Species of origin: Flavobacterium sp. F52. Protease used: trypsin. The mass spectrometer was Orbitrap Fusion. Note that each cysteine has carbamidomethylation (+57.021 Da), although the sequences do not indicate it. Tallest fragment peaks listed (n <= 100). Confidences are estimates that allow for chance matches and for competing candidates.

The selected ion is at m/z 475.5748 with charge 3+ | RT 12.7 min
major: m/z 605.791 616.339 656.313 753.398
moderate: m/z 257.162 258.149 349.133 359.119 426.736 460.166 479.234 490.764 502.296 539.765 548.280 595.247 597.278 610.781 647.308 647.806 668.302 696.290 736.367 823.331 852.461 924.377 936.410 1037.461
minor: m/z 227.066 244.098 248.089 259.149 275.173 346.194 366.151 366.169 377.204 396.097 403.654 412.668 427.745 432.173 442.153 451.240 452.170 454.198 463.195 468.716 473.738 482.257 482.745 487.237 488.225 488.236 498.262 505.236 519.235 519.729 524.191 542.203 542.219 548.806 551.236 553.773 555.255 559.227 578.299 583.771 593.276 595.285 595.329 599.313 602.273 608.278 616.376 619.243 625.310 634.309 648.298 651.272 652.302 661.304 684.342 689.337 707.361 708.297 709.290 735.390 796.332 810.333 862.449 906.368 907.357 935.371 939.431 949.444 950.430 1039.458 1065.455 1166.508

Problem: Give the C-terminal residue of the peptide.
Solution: K, lysine.

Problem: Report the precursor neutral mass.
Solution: With 1.00728 as the proton mass, (m/z − 1.00728) × 3 = 1423.703 Da.

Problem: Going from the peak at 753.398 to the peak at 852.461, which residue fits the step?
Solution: Observed difference: 99.063. Matching residue: valine (V). Residue mass: 99.068.

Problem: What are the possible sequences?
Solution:
* LTDDQVHNNIQK (firm)

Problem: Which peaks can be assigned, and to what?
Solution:
257.162,y2-H2O
275.173,y2
359.119,internal DDQ
366.151,internal HNN
377.204,y6++
426.736,y7++
460.166,internal TDDQ
479.234,internal QVHN
490.764,y8++
502.296,y4
519.235,b9++
539.765,y9-NH3++
548.280,y9++
597.278,y10-NH3++
599.313,y5-NH3
605.791,y10++
616.339,y5
647.308,y11-H2O++
647.806,y11-NH3++
656.313,y11++
736.367,y6-NH3
753.398,y6
852.461,y7
1037.461,b9

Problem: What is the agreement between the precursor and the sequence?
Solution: Theoretical m/z = 475.5758, thus error = -2.1 ppm.

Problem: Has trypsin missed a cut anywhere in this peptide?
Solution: Missed sites: 0.

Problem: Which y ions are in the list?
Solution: y2, y4, y5, y6, y7, y8, y9, y10 and y11.